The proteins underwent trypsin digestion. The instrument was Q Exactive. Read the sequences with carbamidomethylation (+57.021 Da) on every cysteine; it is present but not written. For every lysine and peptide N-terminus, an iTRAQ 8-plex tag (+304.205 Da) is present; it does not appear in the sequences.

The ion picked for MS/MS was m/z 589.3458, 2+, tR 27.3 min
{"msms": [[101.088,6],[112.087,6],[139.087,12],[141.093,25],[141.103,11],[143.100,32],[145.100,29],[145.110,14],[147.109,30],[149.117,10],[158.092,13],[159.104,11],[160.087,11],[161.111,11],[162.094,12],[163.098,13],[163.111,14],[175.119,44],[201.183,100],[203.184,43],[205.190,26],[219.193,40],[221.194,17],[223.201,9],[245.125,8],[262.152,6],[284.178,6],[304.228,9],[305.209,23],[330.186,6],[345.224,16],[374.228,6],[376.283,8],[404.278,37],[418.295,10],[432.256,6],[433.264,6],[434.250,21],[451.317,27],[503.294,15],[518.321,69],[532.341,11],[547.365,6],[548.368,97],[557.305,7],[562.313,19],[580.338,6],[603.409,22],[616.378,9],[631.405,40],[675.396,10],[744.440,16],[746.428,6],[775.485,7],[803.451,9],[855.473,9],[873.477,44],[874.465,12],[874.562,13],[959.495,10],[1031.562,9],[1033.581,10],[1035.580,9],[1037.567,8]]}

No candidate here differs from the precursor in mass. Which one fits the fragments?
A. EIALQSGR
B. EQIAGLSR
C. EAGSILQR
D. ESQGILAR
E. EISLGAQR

(B)
b and y ion matches: 3 for A, 11 for B, 5 for C, 3 for D and 3 for E.

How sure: 0.99
What each peak is: 112.087 (imm(R-NH3)) | 158.092 (y(1)-NH3) | 175.119 (y(1)) | 245.125 (y(2)-NH3) | 262.152 (y(2)) | 432.256 (y(4)) | 434.250 (b(1)) | 503.294 (y(5)) | 562.313 (b(2)) | 580.338 (p-H2O++) | 616.378 (y(6)) | 675.396 (b(3)) | 744.440 (y(7)) | 746.428 (b(4)) | 803.451 (b(5))